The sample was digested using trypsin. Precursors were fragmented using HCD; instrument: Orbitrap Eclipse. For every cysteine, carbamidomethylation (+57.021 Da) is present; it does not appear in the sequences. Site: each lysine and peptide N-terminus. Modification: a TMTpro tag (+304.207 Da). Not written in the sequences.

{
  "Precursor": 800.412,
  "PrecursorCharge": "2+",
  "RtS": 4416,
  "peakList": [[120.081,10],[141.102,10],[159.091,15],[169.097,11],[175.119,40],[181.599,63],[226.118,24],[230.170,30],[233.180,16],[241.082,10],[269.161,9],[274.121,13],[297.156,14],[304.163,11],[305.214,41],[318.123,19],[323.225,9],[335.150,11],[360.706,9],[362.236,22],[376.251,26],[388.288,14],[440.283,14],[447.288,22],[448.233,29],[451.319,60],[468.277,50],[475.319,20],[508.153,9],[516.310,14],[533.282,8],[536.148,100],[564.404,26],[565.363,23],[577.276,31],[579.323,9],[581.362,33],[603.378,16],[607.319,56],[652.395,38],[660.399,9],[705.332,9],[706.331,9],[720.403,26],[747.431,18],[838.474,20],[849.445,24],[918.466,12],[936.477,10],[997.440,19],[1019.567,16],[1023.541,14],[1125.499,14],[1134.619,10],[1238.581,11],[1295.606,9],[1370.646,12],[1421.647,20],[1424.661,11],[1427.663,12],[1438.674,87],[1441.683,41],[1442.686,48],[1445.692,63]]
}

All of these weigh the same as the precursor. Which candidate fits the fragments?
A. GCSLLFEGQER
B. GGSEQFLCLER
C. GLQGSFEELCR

C, i.e. GLQGSFEELCR. Matched fragment ions of the b and y series: 4 for A, 6 for B and 13 for C.

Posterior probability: 99%
Interpreted peaks:
305.21,tag ion
175.12,y1+
577.28,y4+
448.23,y3+
362.24,b1+
475.32,b2+
318.12,y2-NH3+
997.44,y8+
747.43,b5+
603.38,b3+
1125.50,y9+
1023.54,b7+
335.15,y2+
1238.58,y10+
120.08,Imm-F
660.40,b4+
Apparently also in the isolation window: AACLESAQEPAGAWSNK/3 at m/z 800.08, with b2+ 447.29, y1+ 451.32, y2+ 565.36, b3+ 607.32, y3+ 652.40, b4+ 720.40, y4+ 838.47, b5+ 849.45, b6+ 936.48, y8+ 1134.62